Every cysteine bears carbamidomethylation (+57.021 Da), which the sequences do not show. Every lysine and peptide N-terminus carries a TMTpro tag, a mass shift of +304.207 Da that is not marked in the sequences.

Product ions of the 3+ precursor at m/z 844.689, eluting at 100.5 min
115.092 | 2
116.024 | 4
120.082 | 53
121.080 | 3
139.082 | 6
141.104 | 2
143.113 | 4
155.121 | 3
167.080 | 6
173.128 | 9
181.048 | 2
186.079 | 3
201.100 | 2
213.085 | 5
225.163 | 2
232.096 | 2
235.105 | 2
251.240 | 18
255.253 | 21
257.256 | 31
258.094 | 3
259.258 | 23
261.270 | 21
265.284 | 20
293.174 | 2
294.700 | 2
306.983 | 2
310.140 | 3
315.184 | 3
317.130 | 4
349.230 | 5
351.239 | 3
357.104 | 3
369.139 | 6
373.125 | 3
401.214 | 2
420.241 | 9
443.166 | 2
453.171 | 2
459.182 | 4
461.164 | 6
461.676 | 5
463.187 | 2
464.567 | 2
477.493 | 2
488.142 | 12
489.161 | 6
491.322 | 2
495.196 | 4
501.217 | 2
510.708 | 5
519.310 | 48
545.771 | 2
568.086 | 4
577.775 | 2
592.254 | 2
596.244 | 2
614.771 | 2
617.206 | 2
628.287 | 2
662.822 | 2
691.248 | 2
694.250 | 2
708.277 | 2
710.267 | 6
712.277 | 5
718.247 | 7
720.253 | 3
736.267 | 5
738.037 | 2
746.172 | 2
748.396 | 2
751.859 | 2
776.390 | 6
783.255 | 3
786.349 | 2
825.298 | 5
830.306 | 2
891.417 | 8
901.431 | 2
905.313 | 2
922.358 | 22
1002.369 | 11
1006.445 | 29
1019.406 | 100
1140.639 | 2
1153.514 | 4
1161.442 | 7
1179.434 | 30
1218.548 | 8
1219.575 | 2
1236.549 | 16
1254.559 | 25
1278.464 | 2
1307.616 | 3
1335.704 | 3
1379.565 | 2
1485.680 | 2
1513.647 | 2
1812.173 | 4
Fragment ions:
120.082,imm. F
213.085,int. PD
310.140,int. PPD
420.241,b1
453.171,y7-NH3²⁺
461.676,y7²⁺
488.142,int. PCDD
491.322,a2
519.310,b2
710.267,y5
748.396,a4
776.390,b4
825.298,y6
891.417,b5
905.313,y7-NH3
922.358,y7
1002.369,y8-NH3
1006.445,b6
1019.406,y8
1153.514,b7
1179.434,y9
1236.549,b8-H2O
1254.559,b8
1379.565,y11
1513.647,b10
Proposed peptides: {"DVPCDDFTVCPPDNTCCR": "firm, 99%"}
Mods: only the fixed ones
Chemical formula: C96[13C]7H159N27[15N]2O37S4
Theoretical neutral mass: 2531.0510 Da
Explained intensity: 54%
Cleavages seen: 12 of 17
Taxon: Cricetulus griseus
Observed mass: 2531.045 Da
Cleavage: one end was not made by the enzyme

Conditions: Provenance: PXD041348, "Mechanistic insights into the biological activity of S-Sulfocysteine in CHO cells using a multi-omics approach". Taxon: Cricetulus griseus. Sample conditions: run type: fraction series; strain: CHO-K1 GS; material: cells; extract: tryptic peptides, high pH reversed-phase fraction; fraction: fraction 1. The enzyme used for digestion was trypsin. The mass spectrometer used for acquisition was timsTOF Pro.